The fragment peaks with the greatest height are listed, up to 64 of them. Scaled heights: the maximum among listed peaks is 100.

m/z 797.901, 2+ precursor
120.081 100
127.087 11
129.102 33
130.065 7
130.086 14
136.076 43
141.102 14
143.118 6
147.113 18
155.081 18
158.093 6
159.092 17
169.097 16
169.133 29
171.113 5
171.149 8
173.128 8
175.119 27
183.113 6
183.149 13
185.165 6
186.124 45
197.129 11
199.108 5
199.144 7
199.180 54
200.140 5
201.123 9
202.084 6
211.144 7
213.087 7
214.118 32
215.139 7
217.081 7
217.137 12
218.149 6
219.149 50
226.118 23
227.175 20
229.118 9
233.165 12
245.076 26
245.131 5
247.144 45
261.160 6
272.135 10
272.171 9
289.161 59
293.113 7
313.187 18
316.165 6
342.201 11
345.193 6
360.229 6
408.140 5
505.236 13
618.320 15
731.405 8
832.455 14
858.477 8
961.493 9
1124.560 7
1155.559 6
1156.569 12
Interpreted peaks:
  175.12 y1 +R
  289.16 y2 +N
  505.24 y4 +TD
  618.32 y5 +L
  731.41 y6 +L
  832.46 y7 +T
  961.49 y8 +E
  1124.56 y9 +Y
  227.18 b2 +LL
  342.20 b3 +D
  158.09 y1-NH3
  272.14 y2-NH3
  199.18 a2
  408.14 internal-DEY
  136.08 immonium Y
ID: LLDEYETLLTDNR - 0.99
Mods: none | Chemical formula: C69H111N17O26 | Monoisotopic mass: 1593.7886 Da | Matched intensity: 29% | Backbone bonds with an ion: 10 of 12 | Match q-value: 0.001 | Observed mass: 1593.787 Da

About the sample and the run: Sample details: organism: wastewater treatment plant microbial community; extract: total protein, tryptic peptides. Protease for the digest: trypsin. Note that the data were acquired on Q Exactive Plus with HCD fragmentation.